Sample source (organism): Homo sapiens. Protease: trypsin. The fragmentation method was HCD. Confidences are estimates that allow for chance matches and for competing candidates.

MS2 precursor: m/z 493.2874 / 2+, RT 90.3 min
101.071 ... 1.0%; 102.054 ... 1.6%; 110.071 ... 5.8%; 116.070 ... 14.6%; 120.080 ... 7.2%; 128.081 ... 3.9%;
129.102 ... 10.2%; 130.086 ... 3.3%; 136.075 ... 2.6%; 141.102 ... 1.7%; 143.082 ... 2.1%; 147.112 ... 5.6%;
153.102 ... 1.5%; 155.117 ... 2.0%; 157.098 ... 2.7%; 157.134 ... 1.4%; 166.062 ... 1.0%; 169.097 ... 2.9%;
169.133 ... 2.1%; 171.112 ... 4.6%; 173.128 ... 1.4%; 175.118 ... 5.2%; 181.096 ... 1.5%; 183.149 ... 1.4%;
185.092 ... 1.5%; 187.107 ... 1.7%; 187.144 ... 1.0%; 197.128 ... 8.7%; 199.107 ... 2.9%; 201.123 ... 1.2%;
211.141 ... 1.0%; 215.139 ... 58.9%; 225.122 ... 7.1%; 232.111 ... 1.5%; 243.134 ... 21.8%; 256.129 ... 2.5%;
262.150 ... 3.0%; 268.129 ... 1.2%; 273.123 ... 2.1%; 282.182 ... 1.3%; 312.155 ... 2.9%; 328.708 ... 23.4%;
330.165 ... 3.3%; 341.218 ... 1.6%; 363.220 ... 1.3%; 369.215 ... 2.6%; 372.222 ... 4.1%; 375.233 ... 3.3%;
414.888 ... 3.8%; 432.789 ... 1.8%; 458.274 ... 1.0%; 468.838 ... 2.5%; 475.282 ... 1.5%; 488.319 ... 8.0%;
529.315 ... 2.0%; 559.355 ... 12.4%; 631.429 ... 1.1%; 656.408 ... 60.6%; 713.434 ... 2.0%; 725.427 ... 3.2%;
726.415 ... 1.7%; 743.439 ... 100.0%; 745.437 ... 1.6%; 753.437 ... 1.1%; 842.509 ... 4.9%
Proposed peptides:
1) [+42.0106]-TVSPALISR - 99%
Elemental formula: C43H76N12O14
Calculated mass: 984.5604 Da
Precursor error: -0.2 ppm
Source protein: Cullin-associated NEDD8-dissociated protein 1 (CAND1, Q86VP6)
Residues: 374-382
Protein's organism: Homo sapiens
Stretches of unproven order: none
Peak labels: 743.439 y(7) | 656.408 y(6) | 215.139 a(2) | 328.708 y(6)(2+) | 243.134 b(2) | 116.070 a(1) | 559.355 y(5) | 488.319 y(4) | 225.122 b(2)-H2O | 175.118 y(1) | 842.509 y(8) | 372.222 y(7)(2+) | 330.165 b(3) | 375.233 y(3) | 725.427 y(7)-H2O | 262.150 y(2) | 312.155 b(3)-H2O | 169.097 internal PA | 157.098 internal SP-CO | 369.215 internal SPAL | 256.129 internal SPA | 726.415 y(7)-NH3 | 187.107 internal VS | 141.102 internal PA-CO | 185.092 internal SP | 173.128 internal IS-CO | 363.220 y(7)-H2O(2+) | 282.182 internal PAL | 201.123 internal IS